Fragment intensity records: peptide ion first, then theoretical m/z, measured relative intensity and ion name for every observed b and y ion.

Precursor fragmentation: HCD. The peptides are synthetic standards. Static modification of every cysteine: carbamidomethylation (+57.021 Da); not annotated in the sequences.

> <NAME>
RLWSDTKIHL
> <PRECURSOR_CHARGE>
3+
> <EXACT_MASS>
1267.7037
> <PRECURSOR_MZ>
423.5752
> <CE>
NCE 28
    132.102 | 24 = y(1)+
    228.640 | 6 = b(3)++
    255.674 | 3 = y(4)++
    269.161 | 27 = y(2)+
    270.192 | 13 = b(2)+
    306.197 | 70 = y(5)++
    363.711 | 3 = y(6)++
    382.245 | 23 = y(3)+
    456.272 | 13 = b(3)+
    500.782 | 7 = b(8)++
    510.340 | 13 = y(4)+
    543.304 | 11 = b(4)+
    569.312 | 49 = b(9)++
    611.388 | 11 = y(5)+
    658.331 | 100 = b(5)+
    726.414 | 8 = y(6)+
    759.378 | 9 = b(6)+
    813.446 | 5 = y(7)+
    887.473 | 5 = b(7)+

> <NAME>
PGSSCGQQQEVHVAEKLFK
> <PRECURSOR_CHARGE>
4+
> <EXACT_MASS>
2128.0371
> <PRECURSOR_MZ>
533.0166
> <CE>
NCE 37
    147.113 | 68 = y(1)+
    155.081 | 37 = b(2)+
    242.114 | 46 = b(3)+
    294.181 | 90 = y(2)+
    329.146 | 51 = b(4)+
    407.265 | 33 = y(3)+
    486.287 | 51 = y(8)++
    489.176 | 45 = b(5)+
    535.360 | 25 = y(4)+
    535.821 | 22 = y(9)++
    546.198 | 9 = b(6)+
    600.343 | 16 = y(10)++
    674.256 | 29 = b(7)+
    728.401 | 10 = y(12)++
    735.440 | 100 = y(6)+
    802.315 | 6 = b(8)+
    820.941 | 5 = y(14)++
    834.508 | 60 = y(7)+
    971.567 | 51 = y(8)+
    1070.636 | 18 = y(9)+
    1199.678 | 9 = y(10)+

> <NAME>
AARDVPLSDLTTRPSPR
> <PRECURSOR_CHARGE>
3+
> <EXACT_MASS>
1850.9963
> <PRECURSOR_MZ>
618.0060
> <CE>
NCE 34
    175.119 | 14 = y(1)+
    305.669 | 14 = b(6)++
    414.210 | 7 = b(4)+
    456.257 | 21 = y(4)+
    464.272 | 100 = y(8)++
    513.278 | 14 = b(5)+
    670.370 | 43 = y(12)++
    719.904 | 14 = y(13)++
    723.415 | 7 = b(7)+
    777.418 | 14 = y(14)++
    925.474 | 57 = b(9)+

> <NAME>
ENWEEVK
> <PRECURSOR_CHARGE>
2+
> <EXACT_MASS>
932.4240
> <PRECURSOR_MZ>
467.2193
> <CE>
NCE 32
    147.113 | 97 = y(1)+
    244.093 | 16 = b(2)+
    246.181 | 100 = y(2)+
    345.676 | 7 = y(5)++
    375.224 | 51 = y(3)+
    402.698 | 1 = y(6)++
    430.172 | 5 = b(3)+
    504.266 | 89 = y(4)+
    559.215 | 6 = b(4)+
    690.346 | 79 = y(5)+
    804.389 | 12 = y(6)+

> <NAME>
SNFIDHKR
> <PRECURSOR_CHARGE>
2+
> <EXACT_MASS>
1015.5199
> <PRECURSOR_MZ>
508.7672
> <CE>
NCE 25
    175.119 | 42 = y(1)+
    202.082 | 96 = b(2)+
    303.214 | 18 = y(2)+
    334.696 | 7 = y(5)++
    349.151 | 77 = b(3)+
    408.230 | 93 = y(6)++
    440.273 | 67 = y(3)+
    462.235 | 12 = b(4)+
    465.251 | 33 = y(7)++
    555.300 | 100 = y(4)+
    577.262 | 11 = b(5)+
    668.384 | 92 = y(5)+
    714.321 | 6 = b(6)+
    815.452 | 68 = y(6)+
    842.416 | 27 = b(7)+

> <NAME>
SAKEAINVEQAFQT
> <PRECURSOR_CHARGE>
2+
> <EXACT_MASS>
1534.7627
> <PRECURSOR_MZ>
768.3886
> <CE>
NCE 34
    120.066 | 40 = y(1)+
    159.076 | 20 = b(2)+
    248.124 | 82 = y(2)+
    287.171 | 29 = b(3)+
    357.693 | 22 = b(7)++
    395.193 | 18 = y(3)+
    407.227 | 31 = b(8)++
    416.214 | 60 = b(4)+
    466.230 | 4 = y(4)+
    471.748 | 40 = b(9)++
    487.251 | 100 = b(5)+
    535.777 | 11 = b(10)++
    571.296 | 33 = b(11)++
    594.288 | 7 = y(5)+
    600.335 | 96 = b(6)+
    714.378 | 71 = b(7)+
    813.446 | 80 = b(8)+
    942.489 | 47 = b(9)+
    1070.548 | 24 = b(10)+
    1141.585 | 42 = b(11)+
    1288.653 | 13 = b(12)+

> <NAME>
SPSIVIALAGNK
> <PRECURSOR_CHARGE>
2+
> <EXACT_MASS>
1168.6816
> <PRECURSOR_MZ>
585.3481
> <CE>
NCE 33
    147.113 | 6 = y(1)+
    185.092 | 51 = b(2)+
    261.156 | 10 = y(2)+
    272.124 | 40 = b(3)+
    318.177 | 23 = y(3)+
    385.208 | 21 = b(4)+
    389.214 | 28 = y(4)+
    484.277 | 17 = b(5)+
    502.298 | 26 = y(5)+
    541.832 | 19 = y(11)++
    573.336 | 56 = y(6)+
    686.420 | 81 = y(7)+
    785.488 | 100 = y(8)+
    898.572 | 19 = y(9)+
    985.604 | 42 = y(10)+

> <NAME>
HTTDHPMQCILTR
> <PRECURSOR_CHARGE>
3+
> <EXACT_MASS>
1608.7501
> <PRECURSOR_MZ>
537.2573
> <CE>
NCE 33
    175.119 | 29 = y(1)+
    239.114 | 26 = b(2)+
    276.167 | 13 = y(2)+
    296.627 | 22 = b(5)++
    340.162 | 2 = b(3)+
    345.154 | 20 = b(6)++
    389.251 | 23 = y(3)+
    395.716 | 2 = y(6)++
    410.674 | 11 = b(7)++
    455.188 | 43 = b(4)+
    461.236 | 2 = y(7)++
    474.703 | 12 = b(8)++
    502.335 | 18 = y(4)+
    509.762 | 96 = y(8)++
    554.719 | 10 = b(9)++
    578.292 | 11 = y(9)++
    592.247 | 73 = b(5)+
    611.261 | 4 = b(10)++
    635.805 | 2 = y(10)++
    662.365 | 52 = y(5)+
    686.329 | 15 = y(11)++
    736.853 | 43 = y(12)++
    790.424 | 100 = y(6)+
    820.341 | 2 = b(7)+
    921.464 | 44 = y(7)+
    1018.517 | 62 = y(8)+

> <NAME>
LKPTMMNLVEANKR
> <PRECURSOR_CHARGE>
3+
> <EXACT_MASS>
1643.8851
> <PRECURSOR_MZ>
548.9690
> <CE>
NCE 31
    175.119 | 7 = y(1)+
    242.186 | 17 = b(2)+
    303.214 | 2 = y(2)+
    309.172 | 1 = y(5)++
    358.706 | 3 = y(6)++
    408.709 | 1 = b(7)++
    415.248 | 2 = y(7)++
    417.257 | 3 = y(3)+
    472.270 | 2 = y(8)++
    488.294 | 10 = y(4)+
    537.790 | 4 = y(9)++
    571.327 | 1 = b(5)+
    603.310 | 12 = y(10)++
    617.337 | 30 = y(5)+
    653.834 | 11 = y(11)++
    702.368 | 100 = b(6)+
    716.405 | 23 = y(6)+
    766.408 | 2 = y(13)++
    816.411 | 3 = b(7)+
    829.489 | 9 = y(7)+
    929.495 | 2 = b(8)+
    943.532 | 13 = y(8)+
    1074.572 | 9 = y(9)+
    1205.613 | 6 = y(10)+
    1306.661 | 2 = y(11)+

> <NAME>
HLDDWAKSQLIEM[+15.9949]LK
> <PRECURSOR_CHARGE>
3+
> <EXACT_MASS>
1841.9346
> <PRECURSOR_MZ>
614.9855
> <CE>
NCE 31
    147.113 | 31 = y(1)+
    251.150 | 90 = b(2)+
    260.197 | 17 = y(2)+
    366.177 | 14 = b(3)+
    407.232 | 17 = y(3)+
    477.227 | 21 = b(8)++
    481.204 | 48 = b(4)+
    536.275 | 34 = y(4)+
    541.257 | 14 = b(9)++
    553.318 | 24 = y(9)++
    597.799 | 17 = b(10)++
    649.359 | 52 = y(5)+
    654.341 | 10 = b(11)++
    667.283 | 38 = b(5)+
    681.876 | 21 = y(11)++
    718.862 | 10 = b(12)++
    738.321 | 100 = b(6)+
    762.443 | 45 = y(6)+
    792.380 | 7 = b(13)++
    796.903 | 45 = y(13)++
    853.445 | 34 = y(14)++
    866.416 | 17 = b(7)+
    890.502 | 14 = y(7)+
    977.534 | 52 = y(8)+
    1105.629 | 10 = y(9)+